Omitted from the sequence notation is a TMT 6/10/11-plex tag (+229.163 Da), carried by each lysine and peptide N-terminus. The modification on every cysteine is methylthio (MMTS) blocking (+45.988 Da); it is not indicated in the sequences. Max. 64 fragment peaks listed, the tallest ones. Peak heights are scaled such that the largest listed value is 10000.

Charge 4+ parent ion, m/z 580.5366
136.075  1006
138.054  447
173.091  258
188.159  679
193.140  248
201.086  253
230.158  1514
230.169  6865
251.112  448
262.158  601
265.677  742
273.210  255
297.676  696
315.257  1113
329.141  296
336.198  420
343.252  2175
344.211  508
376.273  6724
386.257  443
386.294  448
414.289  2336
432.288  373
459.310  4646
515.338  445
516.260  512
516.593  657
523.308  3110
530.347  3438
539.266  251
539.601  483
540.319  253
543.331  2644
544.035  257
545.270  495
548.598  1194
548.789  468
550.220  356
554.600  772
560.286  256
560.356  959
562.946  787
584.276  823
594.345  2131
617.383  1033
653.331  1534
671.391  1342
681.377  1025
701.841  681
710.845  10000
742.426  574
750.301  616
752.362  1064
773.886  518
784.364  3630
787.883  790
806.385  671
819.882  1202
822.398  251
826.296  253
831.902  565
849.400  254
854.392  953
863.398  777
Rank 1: LAEQAERYDDM[Oxidation]ASAM[Oxidation]K
Match probability: 0.99
Chemical formula: C91[13C]8H161N23[15N]2O34S2
Theoretical neutral mass: 2318.1288 Da
Error: -5.0 ppm
Matched intensity: 79%
Bonds covered: 12 of 15
Observed mass: 2318.117 Da
Order not fixed by the main ion series: E6-D9
Peaks accounted for: 136.075 = Imm-Y; 173.091 = int. AE-CO; 201.086 = int. AE; 230.158 = y2-CH4SO++; 230.169 = tag ion; 262.158 = y2++; 265.677 = y3-CH4SO++; 297.676 = y3++; 315.257 = a1; 329.141 = int. AEQ; 343.252 = b1; 376.273 = y1; 386.294 = a2; 414.289 = b2; 459.310 = y2-CH4SO; 515.338 = a3; 523.308 = y2; 530.347 = y3-CH4SO; 543.331 = b3; 550.220 = int. RYDD; 594.345 = y3; 617.383 = y4-CH4SO; 653.331 = b9++; 671.391 = b4; 681.377 = y4; 701.841 = b10-H2O++; 710.845 = b10++; 742.426 = b5; 784.364 = b11++; 819.882 = b12++; 854.392 = b13-H2O++; 863.398 = b13++

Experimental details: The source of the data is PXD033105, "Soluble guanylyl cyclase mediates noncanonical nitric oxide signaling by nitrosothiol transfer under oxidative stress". The study's record names Mus musculus and Rattus norvegicus. Digest: trypsin. Mass spectrometer used: Q Exactive HF.